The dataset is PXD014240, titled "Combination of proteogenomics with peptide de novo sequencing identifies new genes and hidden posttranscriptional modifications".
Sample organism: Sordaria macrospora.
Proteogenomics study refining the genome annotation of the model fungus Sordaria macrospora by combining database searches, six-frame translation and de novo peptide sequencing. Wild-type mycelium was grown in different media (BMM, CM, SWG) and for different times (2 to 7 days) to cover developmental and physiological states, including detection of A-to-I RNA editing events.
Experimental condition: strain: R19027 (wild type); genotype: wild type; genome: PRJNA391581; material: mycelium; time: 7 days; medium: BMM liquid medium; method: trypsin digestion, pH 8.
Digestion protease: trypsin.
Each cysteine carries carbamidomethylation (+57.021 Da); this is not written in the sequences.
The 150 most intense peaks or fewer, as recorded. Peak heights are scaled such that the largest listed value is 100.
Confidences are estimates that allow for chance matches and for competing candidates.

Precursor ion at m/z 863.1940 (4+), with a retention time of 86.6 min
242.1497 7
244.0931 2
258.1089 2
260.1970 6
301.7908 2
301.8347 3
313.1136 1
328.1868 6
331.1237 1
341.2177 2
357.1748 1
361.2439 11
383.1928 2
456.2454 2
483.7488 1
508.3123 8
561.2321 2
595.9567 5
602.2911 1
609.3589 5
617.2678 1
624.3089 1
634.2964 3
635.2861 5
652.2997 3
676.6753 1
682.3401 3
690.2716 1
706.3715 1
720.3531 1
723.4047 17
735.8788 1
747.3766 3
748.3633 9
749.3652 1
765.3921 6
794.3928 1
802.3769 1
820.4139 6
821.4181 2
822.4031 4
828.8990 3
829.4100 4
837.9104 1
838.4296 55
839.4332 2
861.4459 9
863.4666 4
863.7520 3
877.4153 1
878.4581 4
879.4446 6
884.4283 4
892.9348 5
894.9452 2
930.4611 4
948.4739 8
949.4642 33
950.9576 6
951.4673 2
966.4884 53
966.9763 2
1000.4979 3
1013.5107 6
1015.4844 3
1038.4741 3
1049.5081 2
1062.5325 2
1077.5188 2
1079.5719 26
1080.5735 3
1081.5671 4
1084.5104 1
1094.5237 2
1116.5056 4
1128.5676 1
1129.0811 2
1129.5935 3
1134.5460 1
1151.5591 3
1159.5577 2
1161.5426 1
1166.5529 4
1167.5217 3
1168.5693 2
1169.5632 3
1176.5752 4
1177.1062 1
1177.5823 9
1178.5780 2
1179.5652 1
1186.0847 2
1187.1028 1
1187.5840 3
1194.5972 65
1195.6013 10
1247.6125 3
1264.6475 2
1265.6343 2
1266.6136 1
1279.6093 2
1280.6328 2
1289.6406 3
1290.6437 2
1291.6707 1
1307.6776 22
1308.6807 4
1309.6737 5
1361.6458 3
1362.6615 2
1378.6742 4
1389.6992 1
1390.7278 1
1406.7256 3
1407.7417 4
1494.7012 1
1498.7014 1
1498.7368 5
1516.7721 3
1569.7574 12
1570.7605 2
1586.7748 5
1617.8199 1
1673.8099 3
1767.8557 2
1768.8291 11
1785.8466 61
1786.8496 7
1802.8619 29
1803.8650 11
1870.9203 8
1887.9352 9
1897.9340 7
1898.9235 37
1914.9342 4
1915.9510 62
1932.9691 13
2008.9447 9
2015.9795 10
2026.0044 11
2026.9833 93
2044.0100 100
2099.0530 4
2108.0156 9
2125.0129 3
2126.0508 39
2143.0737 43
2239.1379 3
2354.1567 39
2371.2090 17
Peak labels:
260.1970  y2 +LK
361.2439  y3 +T
508.3123  y4 +F
609.3589  y5 +T
723.4047  y6 +N
838.4296  y7 +D
966.4884  y8 +Q
483.7488  y8^2
1079.5719  y9 +L
1194.5972  y10 +D
1307.6776  y11 +L
1406.7256  y12 +V
258.1089  b2 +QE
652.2997  b6
765.3921  b7 +L
383.1928  b7^2
878.4581  b8 +L
1094.5237  b10 +SE
1151.5591  b11 +G
1264.6475  b12 +L
1378.6742  b13 +N
1586.7748  b15 +HA
1673.8099  b16 +S
1802.8619  b17 +E
1915.9510  b18 +L
2044.0100  b19 +Q
2143.0737  b20 +V
1128.5676  b21^2 +L
2371.2090  b22 +D
1186.0847  b22^2
706.3715  y6-NH3
820.4139  y7-H2O
949.4642  y8-NH3
1062.5325  y9-NH3
1176.5752  y10-H2O
1177.5823  y10-NH3
1389.6992  y12-NH3
1516.7721  y13-H2O
1390.7278  y25-H2O^2
634.2964  b6-H2O
635.2861  b6-NH3
747.3766  b7-H2O
748.3633  b7-NH3
861.4459  b8-NH3
948.4739  b9-NH3
1077.5188  b10-NH3
1134.5460  b11-NH3
1247.6125  b12-NH3
624.3089  b12-NH3^2
1361.6458  b13-NH3
1498.7368  b14-NH3
1569.7574  b15-NH3
828.8990  b16-NH3^2
1785.8466  b17-NH3
892.9348  b17-H2O^2
1897.9340  b18-H2O
1898.9235  b18-NH3
2026.0044  b19-H2O
2026.9833  b19-NH3
1013.5107  b19-H2O^2
2126.0508  b20-NH3
2239.1379  b21-NH3
2354.1567  b22-NH3
1177.1062  b22-H2O^2
242.1497  internal LQ
244.0931  internal QD
313.1136  internal DNT-H2O
328.1868  internal VLD
331.1237  internal DNT
341.2177  internal LQV
357.1748  internal DLQ
456.2454  internal QVLD
749.3652  b7-NH3 M+1
821.4181  y7-H2O M+1
839.4332  y7 M+1
1080.5735  y9 M+1
1178.5780  y10-NH3 M+1
1195.6013  y10 M+1
1308.6807  y11 M+1
1309.6737  y11 M+2
1570.7605  b15-NH3 M+1
1786.8496  b17-NH3 M+1
1803.8650  b17 M+1
Hits:
#1 QEGISHLLSEGLNHASELQVLDLQDNTFTLK, near certain, 99%
Modifications: none; Elemental formula: C150H241N41O52; Mass error: -0.2 ppm; Bond coverage: 23 of 30; Protein's organism: Sordaria macrospora